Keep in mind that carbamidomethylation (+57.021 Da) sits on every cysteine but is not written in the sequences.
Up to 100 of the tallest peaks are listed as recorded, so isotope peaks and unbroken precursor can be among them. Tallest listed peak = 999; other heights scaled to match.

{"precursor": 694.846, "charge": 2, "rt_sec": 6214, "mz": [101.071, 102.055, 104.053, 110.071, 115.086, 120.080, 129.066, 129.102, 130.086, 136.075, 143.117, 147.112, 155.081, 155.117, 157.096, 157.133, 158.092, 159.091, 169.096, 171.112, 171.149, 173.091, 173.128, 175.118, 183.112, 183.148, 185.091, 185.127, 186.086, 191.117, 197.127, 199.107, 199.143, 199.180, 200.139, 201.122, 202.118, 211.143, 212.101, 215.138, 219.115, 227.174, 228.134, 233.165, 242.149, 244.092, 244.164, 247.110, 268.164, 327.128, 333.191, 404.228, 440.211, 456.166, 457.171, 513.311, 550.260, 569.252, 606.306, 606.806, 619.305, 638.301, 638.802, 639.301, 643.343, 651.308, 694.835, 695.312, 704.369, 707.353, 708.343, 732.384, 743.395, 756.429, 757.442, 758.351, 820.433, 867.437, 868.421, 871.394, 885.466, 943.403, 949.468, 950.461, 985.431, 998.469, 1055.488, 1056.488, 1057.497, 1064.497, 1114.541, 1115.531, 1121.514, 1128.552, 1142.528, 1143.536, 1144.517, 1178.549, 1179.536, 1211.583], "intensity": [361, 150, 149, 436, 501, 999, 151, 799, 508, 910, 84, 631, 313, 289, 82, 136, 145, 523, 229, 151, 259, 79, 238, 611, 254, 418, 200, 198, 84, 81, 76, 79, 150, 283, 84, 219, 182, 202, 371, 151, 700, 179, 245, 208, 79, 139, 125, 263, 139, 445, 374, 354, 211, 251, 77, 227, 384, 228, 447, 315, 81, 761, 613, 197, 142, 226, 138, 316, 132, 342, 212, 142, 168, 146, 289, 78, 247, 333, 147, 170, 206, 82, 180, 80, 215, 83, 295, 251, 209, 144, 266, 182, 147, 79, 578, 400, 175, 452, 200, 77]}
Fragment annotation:
147.112  y1 +K
333.191  y2 +W
404.228  y3 +A
707.353  y6 +GM[+15.9949]V
820.433  y7 +I
949.468  y8 +E
1064.497  y9 +N[+0.9840]
1121.514  y10 +G
1178.549  y11 +G
638.301  y12^2 +P
211.143  b2 +LP
268.164  b3 +G
440.211  b5 +GN[+0.9840]
569.252  b6 +E
129.102  y1-H2O
130.086  y1-NH3
1114.541  y11-CH4SO
606.306  y12-CH4SO^2
183.148  a2
212.101  internal PGG
327.128  internal PGGN[+0.9840]
102.055  immonium E
104.053  immonium M
159.091  immonium W
606.806  y12-CH4SO^2 13C
638.802  y12^2 13C
639.301  y12^2 13C2
Best hit: LPGGN[+0.9840]EIGM[+15.9949]VAWK [high, 99%]
Elemental formula: C62H97N15O19S
Share of listed intensity explained: 36%
Bond coverage: 10 of 12
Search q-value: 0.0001
Protein's organism: Mus musculus
Precursor neutral mass: 1387.677 Da

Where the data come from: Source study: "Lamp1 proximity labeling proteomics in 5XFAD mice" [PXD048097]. The sample was obtained from Mus musculus. Experimental condition: treatment: proximity labeling with Lamp1 bait. The proteins underwent trypsin digestion. Acquired on Q Exactive with HCD.